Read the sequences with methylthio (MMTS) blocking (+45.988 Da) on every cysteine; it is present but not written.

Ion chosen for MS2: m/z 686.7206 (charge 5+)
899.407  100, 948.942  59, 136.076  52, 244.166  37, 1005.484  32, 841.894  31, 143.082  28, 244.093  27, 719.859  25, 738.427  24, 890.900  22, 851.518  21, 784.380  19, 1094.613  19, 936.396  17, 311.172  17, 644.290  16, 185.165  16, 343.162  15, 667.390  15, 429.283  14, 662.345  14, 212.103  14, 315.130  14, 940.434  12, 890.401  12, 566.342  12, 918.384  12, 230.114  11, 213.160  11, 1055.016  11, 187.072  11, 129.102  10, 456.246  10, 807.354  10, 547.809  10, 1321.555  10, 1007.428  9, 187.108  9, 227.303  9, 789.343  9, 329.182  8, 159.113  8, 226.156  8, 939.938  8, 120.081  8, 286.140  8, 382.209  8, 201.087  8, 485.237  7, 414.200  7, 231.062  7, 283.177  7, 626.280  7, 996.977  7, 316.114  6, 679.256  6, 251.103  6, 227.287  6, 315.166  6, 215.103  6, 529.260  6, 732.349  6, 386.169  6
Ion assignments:
244.166 y2+
429.283 y4+
566.342 y5+
667.390 y6+
738.427 y7+
851.518 y8+
1094.613 y10+
547.809 y10++
662.345 y12++
719.859 y13++
784.380 y14++
841.894 y15++
899.407 y16++
948.942 y17++
1005.484 y18++
1055.016 y19++
143.082 b2+
230.114 b3+
329.182 b4+
529.260 b6+
644.290 b7+
807.354 b8+
936.396 b9+
1007.428 b10+
1321.555 b14+
129.102 y1-H2O+
226.156 y2-H2O+
890.401 y16-H2O++
890.900 y16-NH3++
939.938 y17-H2O++
940.434 y17-NH3++
996.977 y18-NH3++
212.103 b3-H2O+
311.172 b4-H2O+
382.209 b5-H2O+
626.280 b7-H2O+
789.343 b8-H2O+
918.384 b9-H2O+
159.113 int SV-CO
185.165 int VL-CO
187.072 int GE
187.108 int SV
201.087 int AE
213.160 int VL
215.103 int VD
231.062 int DD
244.093 int GGE
283.177 int GKP
286.140 int GEV
315.130 int AGGE
316.114 int AED
343.162 int GGEV
136.076 imm. Y
Possible sequences: {"AASVAEDYEAAGGEVLVDDEDNDGWLATHGKPK": 0.99}
Chemical formula: C147H221N39O56
Calculated monoisotopic mass: 3428.5644 Da
Mass error: +0.6 ppm
Share of listed intensity explained: 92%
Backbone bonds with an ion: 23 of 32
Residues whose order the peaks leave open: A5-E6, A11-E14, N22-D23, G24-W25, G30-K31, P32-K33

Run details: The sample was sourced from Arabidopsis thaliana. Sample details: strain: Col-0; material: seedlings, 7-day-old; extract: streptavidin pull-down of biotinylated proteins, on-bead trypsin digest. Proteins were digested with trypsin. Tandem mass spectra were obtained on Orbitrap Exploris 480 by means of HCD fragmentation.